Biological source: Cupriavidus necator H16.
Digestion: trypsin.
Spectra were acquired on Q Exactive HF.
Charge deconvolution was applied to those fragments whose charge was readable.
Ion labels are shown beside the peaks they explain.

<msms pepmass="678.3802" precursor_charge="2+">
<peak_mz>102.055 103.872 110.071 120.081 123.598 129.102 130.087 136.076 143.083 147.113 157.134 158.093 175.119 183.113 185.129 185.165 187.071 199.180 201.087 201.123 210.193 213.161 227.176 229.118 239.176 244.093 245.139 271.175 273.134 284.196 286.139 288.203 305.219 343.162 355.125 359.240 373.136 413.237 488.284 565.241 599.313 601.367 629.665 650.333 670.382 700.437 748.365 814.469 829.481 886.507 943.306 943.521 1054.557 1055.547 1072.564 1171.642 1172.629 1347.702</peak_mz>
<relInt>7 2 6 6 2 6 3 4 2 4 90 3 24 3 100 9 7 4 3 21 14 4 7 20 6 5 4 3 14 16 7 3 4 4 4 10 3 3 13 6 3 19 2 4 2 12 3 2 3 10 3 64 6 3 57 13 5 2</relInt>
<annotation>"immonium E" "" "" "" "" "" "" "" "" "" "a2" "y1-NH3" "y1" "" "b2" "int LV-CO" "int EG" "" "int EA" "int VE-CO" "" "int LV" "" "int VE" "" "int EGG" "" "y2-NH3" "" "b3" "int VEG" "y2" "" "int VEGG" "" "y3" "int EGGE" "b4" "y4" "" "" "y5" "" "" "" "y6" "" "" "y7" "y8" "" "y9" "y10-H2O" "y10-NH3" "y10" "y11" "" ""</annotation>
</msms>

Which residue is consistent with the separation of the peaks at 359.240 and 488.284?
Gap 129.044: glutamate (E), residue mass 129.043.

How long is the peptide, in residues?
The peptide is 13 residues long.

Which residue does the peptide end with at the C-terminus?
R, that is, arginine.

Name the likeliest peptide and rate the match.
1. ALVEGGEVIEALR 99%

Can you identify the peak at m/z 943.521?
The signal at m/z 943.521 corresponds to y9, namely the last 9 residues (GGEVIEALR), charge 1+.

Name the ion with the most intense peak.
The ion at m/z 185.129 is b2, corresponding to the first 2 residues (AL), charge 1+.